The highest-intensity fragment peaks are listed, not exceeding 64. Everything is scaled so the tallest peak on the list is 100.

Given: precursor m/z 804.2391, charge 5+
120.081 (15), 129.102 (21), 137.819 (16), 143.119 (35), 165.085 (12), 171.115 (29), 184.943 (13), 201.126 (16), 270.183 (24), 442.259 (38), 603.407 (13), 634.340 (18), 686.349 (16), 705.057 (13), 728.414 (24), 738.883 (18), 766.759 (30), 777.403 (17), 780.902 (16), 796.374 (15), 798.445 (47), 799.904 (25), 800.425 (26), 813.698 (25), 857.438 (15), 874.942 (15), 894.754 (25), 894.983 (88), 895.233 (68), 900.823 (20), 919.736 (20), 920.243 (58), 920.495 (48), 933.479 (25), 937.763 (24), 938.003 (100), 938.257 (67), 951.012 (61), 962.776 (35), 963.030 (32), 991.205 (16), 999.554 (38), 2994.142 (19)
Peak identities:
m/z 634.34: y5
m/z 933.48: y8 +LGE
m/z 951.01: y17++
m/z 171.12: b2 +GL
m/z 270.18: b3 +V
m/z 442.26: b5 +AT
m/z 143.12: a2
m/z 120.08: imm F
Leading candidate: GLVATPDDVRETVFGLPLHVPPLRGGKDFLGEQPYAR (uncertain)
Neutral mass: 4016.159 Da

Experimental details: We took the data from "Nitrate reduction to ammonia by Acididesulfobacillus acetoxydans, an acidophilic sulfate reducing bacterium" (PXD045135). The sample material stems from Acididesulfobacillus acetoxydans. Conditions of this sample: strain: DSM 29876; material: cells; medium: anoxic basal medium with glycerol and yeast extract; time: mid-exponential phase; treatment: sulfate as electron acceptor (20 mM sulfate). Proteins were cut into peptides with trypsin. Instrument and fragmentation method: Orbitrap Exploris 480, HCD.